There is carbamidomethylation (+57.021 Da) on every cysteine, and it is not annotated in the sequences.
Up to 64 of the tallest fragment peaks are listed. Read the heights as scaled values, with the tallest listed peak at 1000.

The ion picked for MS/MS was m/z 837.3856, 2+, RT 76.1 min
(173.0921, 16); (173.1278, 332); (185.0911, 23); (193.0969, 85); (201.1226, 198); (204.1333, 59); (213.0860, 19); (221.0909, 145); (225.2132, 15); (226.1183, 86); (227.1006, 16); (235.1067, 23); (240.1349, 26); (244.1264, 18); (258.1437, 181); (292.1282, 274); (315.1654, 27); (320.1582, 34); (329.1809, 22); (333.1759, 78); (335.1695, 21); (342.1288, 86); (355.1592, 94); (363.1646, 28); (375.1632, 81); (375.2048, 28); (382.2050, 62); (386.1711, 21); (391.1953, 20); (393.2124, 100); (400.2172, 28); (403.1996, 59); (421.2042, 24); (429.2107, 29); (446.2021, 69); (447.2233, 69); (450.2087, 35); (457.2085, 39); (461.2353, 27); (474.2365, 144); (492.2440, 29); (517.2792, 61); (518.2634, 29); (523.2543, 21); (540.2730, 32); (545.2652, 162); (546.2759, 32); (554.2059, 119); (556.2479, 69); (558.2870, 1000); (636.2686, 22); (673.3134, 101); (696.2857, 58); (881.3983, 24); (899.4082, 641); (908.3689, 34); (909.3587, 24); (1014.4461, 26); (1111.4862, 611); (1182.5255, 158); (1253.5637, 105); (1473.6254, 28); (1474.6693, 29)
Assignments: 204.1333 y2 +GK | 333.1759 y3 +E | 461.2353 y4 +Q | 558.2870 y5 +P | 673.3134 y6 +D | 899.4082 y8 +PE | 450.2087 y8(2+) | 1111.4862 y10 +PD | 556.2479 y10(2+) | 1182.5255 y11 +A | 1253.5637 y12 +A | 201.1226 b2 +TV | 258.1437 b3 +G | 421.2042 b4 +Y | 492.2440 b5 +A | 315.1654 y3-18 | 540.2730 y5-18 | 881.3983 y8-18 | 240.1349 b3-18 | 403.1996 b4-18 | 474.2365 b5-18 | 545.2652 b6-18 | 173.1278 a2 | 393.2124 a4 | 185.0911 internal-PD-28 | 193.0969 internal-GY-28 | 213.0860 internal-PD | 221.0909 internal-GY | 226.1183 internal-PQ | 227.1006 internal-PE | 235.1067 internal-YA | 292.1282 internal-GYA | 320.1582 internal-VGY | 342.1288 internal-DPE | 355.1592 internal-PQE | 363.1646 internal-GYAA | 391.1953 internal-VGYA | 554.2059 internal-PDPED | 696.2857 internal-PEDPQE
ID: TVGYAAPDPEDPQEGK (prob. 99%)
Mods: none
Elemental formula: C72H108N18O28
Precursor mass error: -0.8 ppm
Cleavages seen: 11 of 15
Neutral mass: 1672.757 Da

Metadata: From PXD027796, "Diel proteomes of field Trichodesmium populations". The sample: organism: Trichodesmium; material: colonies of mixed morphology; setting: open ocean surface, subtropical Atlantic; extract: SDS protein extract, tryptic digest. The digest was prepared with trypsin. MS/MS acquired on Q Exactive HF.